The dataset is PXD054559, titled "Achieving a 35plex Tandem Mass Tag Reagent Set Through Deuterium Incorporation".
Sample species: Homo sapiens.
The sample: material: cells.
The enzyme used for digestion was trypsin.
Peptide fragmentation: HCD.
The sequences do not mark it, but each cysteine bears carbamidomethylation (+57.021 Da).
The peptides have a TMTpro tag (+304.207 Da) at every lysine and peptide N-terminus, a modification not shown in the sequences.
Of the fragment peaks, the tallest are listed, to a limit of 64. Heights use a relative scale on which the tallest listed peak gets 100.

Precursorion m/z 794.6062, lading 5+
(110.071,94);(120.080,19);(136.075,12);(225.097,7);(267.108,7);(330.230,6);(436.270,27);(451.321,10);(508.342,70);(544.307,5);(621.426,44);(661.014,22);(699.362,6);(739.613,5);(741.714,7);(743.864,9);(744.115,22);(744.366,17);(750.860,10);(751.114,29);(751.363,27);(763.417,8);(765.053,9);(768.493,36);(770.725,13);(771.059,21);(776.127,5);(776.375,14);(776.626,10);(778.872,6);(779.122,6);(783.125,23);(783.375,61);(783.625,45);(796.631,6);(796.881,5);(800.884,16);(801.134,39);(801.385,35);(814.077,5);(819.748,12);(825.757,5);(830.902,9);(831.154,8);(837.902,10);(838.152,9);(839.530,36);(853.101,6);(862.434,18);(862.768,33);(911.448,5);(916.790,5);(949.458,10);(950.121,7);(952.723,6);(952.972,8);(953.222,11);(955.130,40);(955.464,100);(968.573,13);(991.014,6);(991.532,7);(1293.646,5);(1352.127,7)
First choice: VVRPDSELGERPPEDNQSFQYDHEAFLGK picked at isotope +1 (prob. 0.50) or VVRPDSELGERPPEDN(deam)QSFQYDHEAFLGK (prob. 0.20) or VVRPDSELGERPPEDNQSFQ(deam)YDHEAFLGK (prob. 0.10) or VVRPDSELGERPPEDNQ(deam)SFQYDHEAFLGK (prob. 0.10)
From protein: Reticulocalbin-1 (RCN1, Q15293); Measured neutral mass: 3967.995 Da (M+1 peak)
Explained peaks for the first candidate: 451.32 y1, 508.34 y2, 621.43 y3, 768.49 y4, 839.53 y5, 968.57 y6, 330.23 b3^2, 436.27 b5^2, 544.31 b7^2, 991.01 b15^2, 661.01 b15^3, 741.71 b17^3, 770.73 b18^3, 819.75 b19^3, 862.43 b20^3, 916.79 b21^3, 955.13 b22^3, 763.42 b11-NH3^2, 267.11 internal-HE, 110.07 imm(H), 120.08 imm(F), 136.08 imm(Y), 771.06 b18^3 M+1, 862.77 b20^3 M+1, 955.46 b22^3 M+1